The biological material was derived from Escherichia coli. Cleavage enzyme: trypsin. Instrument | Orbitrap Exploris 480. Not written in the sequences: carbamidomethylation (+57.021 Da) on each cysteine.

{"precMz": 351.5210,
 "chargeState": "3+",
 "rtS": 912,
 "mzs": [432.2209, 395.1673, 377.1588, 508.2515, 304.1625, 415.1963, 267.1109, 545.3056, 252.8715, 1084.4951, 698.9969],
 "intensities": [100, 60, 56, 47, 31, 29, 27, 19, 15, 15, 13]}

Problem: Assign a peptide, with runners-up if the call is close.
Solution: HEQLLQER (very strong, 99%)

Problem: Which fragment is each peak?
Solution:
267.1109 b2
304.1625 y2
377.1588 b3-H2O
395.1673 b3
415.1963 y3-NH3
432.2209 y3
508.2515 b4
545.3056 y4

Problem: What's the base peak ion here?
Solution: m/z 432.2209 is y3: the last 3 residues (QER), charge 1+.

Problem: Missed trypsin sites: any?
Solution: No missed cleavages.

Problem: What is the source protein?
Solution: Glycerol-3-phosphate transporter (glpT, P08194), residues 442 to 449.